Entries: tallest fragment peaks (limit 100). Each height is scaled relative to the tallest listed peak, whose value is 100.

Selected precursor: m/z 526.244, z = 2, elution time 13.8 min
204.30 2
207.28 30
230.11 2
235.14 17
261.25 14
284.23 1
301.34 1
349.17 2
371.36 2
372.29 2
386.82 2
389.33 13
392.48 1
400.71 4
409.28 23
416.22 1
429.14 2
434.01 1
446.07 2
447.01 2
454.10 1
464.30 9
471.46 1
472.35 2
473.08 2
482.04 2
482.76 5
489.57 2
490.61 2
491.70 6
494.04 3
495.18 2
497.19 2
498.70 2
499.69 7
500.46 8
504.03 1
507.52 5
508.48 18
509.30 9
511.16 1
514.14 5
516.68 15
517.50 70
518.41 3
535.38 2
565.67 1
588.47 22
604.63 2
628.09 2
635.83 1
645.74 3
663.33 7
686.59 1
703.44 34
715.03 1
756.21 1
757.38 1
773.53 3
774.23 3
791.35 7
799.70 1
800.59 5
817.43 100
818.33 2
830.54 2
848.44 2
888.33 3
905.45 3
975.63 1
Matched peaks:
m/z 817.43: y8
m/z 703.44: y7
m/z 207.28: a2
m/z 409.28: y8 2+
m/z 588.47: y6
m/z 235.14: b2
m/z 261.25: y3
m/z 389.33: y4
m/z 464.30: b4
m/z 791.35: b7
m/z 663.33: b6
m/z 482.76: y9 2+
m/z 905.45: b9
m/z 773.53: b7-H2O
m/z 371.36: y4-H2O
m/z 818.33: y8 M+1
m/z 848.44: b8
Best candidate: SFNDAQQGGK
Assignment confidence: almost certain, 99%
Formula: C43H66N14O17; Share of listed intensity explained: 57%; Backbone bonds with an ion: 8 of 9; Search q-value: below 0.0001

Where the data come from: Sample: Verticillium longisporum. Sample conditions: strain: Vl43; material: culture supernatant (exoproteome); medium: simulated xylem medium; time: 4 days in test medium after 4 days pre-culture. The protease used was trypsin. The fragmentation method was CID, and the measurements were made on LTQ Orbitrap Velos. MS2 resolution: low (0.5 m/z tolerance).